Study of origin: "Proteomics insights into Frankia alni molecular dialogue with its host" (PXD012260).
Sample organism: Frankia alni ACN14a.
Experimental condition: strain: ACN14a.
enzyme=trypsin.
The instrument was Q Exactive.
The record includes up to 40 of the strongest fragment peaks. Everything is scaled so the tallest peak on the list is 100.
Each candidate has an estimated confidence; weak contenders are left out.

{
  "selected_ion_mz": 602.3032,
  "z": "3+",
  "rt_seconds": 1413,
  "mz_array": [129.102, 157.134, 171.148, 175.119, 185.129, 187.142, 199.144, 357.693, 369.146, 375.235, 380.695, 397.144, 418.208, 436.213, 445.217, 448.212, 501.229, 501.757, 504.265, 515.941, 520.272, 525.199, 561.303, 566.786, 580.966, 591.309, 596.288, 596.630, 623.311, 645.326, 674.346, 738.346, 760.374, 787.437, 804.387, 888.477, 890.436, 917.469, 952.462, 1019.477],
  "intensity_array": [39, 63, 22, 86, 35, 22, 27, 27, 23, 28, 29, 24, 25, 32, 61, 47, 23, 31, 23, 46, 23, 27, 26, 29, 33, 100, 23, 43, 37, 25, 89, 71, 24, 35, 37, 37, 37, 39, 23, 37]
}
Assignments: 175.119 y1, 375.235 y3, 591.309 y5, 738.346 y6, 952.462 y8, 515.941 y13^3, 397.144 b4, 525.199 b5, 674.346 y6-CH4SO, 888.477 y8-CH4SO, 418.208 b8-H2O^2, 580.966 precursor-CH4SO^3, 596.288 precursor-H2O^3, 596.630 precursor-NH3^3
Top hit: SGDHQSKLTLM[Oxidation]SESLR
Chance of being right: 90%
Modified residues: oxidation on M11
Elemental formula: C73H125N23O28S
Theoretical neutral mass: 1803.8785 Da
Error: +5.1 ppm
Cleavages seen: 8 of 15
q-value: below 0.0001
Protein match: succinate dehydrogenase (sdhA, Q0RE27)
Residues: 281-296
Protein's organism: Frankia alni
Order not shown by the fragments: S1-D3, S6-L8, T9-L10, S12-E13, S14-L15
Apparently also in the isolation window: EHRLSHELENIGTDR [z=3] - 448.212 y4, 561.303 y5, 804.387 y7, 917.469 y8